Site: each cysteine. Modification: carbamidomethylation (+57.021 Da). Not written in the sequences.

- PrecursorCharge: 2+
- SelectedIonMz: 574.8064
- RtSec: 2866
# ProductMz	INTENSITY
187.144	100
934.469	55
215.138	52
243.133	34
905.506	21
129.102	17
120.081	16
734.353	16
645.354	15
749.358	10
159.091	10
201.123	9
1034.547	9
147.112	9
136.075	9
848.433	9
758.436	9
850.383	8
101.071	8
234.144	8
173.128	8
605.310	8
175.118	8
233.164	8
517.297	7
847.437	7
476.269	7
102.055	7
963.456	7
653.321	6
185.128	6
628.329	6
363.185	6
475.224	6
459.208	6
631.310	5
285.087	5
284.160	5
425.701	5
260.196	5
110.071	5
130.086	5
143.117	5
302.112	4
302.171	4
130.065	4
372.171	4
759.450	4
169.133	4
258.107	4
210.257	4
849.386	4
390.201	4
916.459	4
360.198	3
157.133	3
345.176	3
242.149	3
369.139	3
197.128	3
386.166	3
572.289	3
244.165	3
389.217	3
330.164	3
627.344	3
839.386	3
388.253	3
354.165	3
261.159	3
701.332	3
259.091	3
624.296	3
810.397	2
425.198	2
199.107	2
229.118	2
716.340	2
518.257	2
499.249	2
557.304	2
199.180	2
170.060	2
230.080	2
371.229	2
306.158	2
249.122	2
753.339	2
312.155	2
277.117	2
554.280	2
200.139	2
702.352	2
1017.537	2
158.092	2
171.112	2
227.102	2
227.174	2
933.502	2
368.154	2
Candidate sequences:
1. TLSLEELESK (99%)
PTMs: none | Theoretical neutral mass: 1147.5972 Da | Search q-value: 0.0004 | Neutral mass: 1147.598 Da | Cleavage: one end was not made by the enzyme | Residues the ladder does not order: T1-L2
Annotated peaks: 147.112 y1+ | 234.144 y2+ | 363.185 y3+ | 476.269 y4+ | 605.310 y5+ | 734.353 y6+ | 847.437 y7+ | 934.469 y8+ | 215.138 b2+ | 302.171 b3+ | 129.102 y1-H2O+ | 130.086 y1-NH3+ | 345.176 y3-H2O+ | 716.340 y6-H2O+ | 916.459 y8-H2O+ | 197.128 b2-H2O+ | 284.160 b3-H2O+ | 187.144 a2+ | 173.128 internal-LS-CO | 201.123 internal-LS | 243.133 internal-LE | 259.091 internal-EE | 312.155 internal-SLE-H2O | 330.164 internal-SLE | 459.208 internal-SLEE | 102.055 E immonium

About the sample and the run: Organism(s): Actinia fragacea. Sample details: material: nematocysts; extract: SDT buffer protein extract, trypsin digest. The protease used was trypsin. Instrument of acquisition: Q Exactive HF.